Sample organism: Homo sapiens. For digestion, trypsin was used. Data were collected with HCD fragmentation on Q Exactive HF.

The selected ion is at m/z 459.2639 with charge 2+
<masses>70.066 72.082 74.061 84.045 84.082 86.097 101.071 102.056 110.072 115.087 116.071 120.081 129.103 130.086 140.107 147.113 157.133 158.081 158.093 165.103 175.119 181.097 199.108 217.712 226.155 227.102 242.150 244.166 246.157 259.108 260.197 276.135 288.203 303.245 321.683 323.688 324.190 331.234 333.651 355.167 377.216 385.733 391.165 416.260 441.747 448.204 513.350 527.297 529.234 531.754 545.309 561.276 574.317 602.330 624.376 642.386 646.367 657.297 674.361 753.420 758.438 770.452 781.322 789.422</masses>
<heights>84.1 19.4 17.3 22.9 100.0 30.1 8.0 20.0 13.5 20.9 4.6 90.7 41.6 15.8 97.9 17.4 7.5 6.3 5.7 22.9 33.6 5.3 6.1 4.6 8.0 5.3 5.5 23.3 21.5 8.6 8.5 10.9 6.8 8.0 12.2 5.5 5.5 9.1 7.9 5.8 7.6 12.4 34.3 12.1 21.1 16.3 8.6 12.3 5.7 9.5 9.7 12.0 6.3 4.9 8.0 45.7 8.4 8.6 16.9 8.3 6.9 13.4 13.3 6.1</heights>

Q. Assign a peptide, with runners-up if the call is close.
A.
#1 FQERLPK	99%

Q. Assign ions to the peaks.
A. imm(P) = 70.066; imm(E-H2O) = 84.045; imm(K-NH3) = 84.082; imm(L/I) = 86.097; imm(Q) = 101.071; imm(E) = 102.056; imm(F) = 120.081; y1-H2O = 129.103; y1-NH3 = 130.086; y1 = 147.113; y2-H2O = 226.155; y2 = 244.166; b2-NH3 = 259.108; b2 = 276.135; y6-NH3^2+ = 377.216; y6^2+ = 385.733; y4 = 513.350; internal QERL = 527.297; b4 = 561.276; y5-H2O = 624.376; y5 = 642.386; a5 = 646.367; b5 = 674.361; y6-NH3 = 753.420; y6 = 770.452

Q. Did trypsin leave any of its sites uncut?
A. n = 1; after R4.

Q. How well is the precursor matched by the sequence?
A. Using the theoretical m/z of 459.2638, one obtains an error of +0.2 ppm.